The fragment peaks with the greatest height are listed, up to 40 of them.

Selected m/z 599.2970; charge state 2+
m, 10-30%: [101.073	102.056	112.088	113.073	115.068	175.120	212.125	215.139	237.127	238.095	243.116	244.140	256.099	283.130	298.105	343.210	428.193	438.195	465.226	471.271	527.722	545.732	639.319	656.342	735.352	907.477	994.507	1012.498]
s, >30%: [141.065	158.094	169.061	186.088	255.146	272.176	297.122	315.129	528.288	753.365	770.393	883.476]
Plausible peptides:
* NAEINQGQAPR (fairly confident)
Modified residues: none
Molecular formula: C48H80N18O18
Theoretical neutral mass: 1196.5898 Da
Precursor mass error: -8.6 ppm
Share of listed intensity explained: 76%
Bonds covered: 9 of 10
Measured neutral mass: 1196.579 Da
Fragment matches:
101.073  imm. Q
102.056  imm. E
112.088  imm. R-NH3
158.094  a2
169.061  b2-NH3
175.120  y1
186.088  b2
255.146  y2-NH3
272.176  y2
297.122  b3-H2O
298.105  b3-NH3
315.129  b3
343.210  y3
428.193  int NQGQ
471.271  y4
528.288  y5
639.319  y6-NH3
656.342  y6
753.365  y7-NH3
770.393  y7
883.476  y8
994.507  y9-H2O
1012.498  y9

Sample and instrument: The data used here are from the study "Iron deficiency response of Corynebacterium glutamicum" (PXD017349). The analysed material came from Corynebacterium glutamicum ATCC 13032. The sample: strain: ATCC 13032; genotype: wild type; material: cells; medium: glucose minimal medium; time: late exponential phase; treatment: regular iron; dose: 36 µM iron. The digestion used trypsin. Analysis was carried out on TripleTOF 6600.